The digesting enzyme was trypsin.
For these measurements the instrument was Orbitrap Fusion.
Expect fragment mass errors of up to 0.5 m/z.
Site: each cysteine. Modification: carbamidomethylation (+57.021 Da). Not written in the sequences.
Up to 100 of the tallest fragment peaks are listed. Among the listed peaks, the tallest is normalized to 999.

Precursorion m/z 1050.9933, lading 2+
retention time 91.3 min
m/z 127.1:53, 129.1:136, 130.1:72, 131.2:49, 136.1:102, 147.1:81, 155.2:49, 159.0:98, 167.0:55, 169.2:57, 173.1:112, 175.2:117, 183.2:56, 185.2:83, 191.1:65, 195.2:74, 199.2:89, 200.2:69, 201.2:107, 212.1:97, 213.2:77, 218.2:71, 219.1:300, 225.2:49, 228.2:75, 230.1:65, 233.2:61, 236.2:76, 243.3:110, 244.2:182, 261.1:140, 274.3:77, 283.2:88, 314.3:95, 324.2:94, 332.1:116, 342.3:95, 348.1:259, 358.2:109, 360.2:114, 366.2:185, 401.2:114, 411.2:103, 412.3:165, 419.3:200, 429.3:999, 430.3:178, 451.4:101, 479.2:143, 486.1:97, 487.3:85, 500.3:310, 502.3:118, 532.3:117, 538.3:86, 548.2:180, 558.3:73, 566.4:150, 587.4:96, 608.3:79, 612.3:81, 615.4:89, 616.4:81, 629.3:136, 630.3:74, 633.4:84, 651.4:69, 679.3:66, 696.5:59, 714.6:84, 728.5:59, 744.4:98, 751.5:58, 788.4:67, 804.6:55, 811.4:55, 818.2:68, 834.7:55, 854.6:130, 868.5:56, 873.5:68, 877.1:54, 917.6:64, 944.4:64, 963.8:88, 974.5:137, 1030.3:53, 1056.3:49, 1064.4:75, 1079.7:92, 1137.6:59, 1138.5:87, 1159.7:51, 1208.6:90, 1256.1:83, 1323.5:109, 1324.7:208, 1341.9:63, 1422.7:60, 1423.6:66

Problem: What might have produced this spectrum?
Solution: {"SLM[Oxidation]AFLVDAYTEDEAPNAK": "secure"}

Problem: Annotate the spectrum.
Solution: 129.1 (y1-H2O); 136.1 (imm. Y); 147.1 (y1); 173.1 (a2); 183.2 (b2-H2O); 201.2 (b2); 218.2 (y2); 314.3 (y3-H2O); 332.1 (y3); 348.1 (b3); 401.2 (b4-H2O); 411.2 (y4-H2O); 412.3 (y4-NH3); 419.3 (b4); 429.3 (y4); 430.3 (y4+i); 500.3 (y5); 538.3 (a5); 566.4 (b5); 612.3 (y6-NH3); 629.3 (y6); 630.3 (y6+i); 651.4 (a6); 679.3 (b6); 744.4 (y7); 873.5 (y8); 974.5 (y9); 1137.6 (y10); 1208.6 (y11); 1323.5 (y12); 1422.7 (y13); 1423.6 (y13+i)

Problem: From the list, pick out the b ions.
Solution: b2, b3, b4, b5 and b6.

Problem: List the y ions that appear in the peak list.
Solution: y1, y2, y3, y4, y5, y6, y7, y8, y9, y10, y11, y12 and y13.

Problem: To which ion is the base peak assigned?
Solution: Assignment for m/z 429.3: y4, i.e. the last 4 residues (PNAK), charge 1+.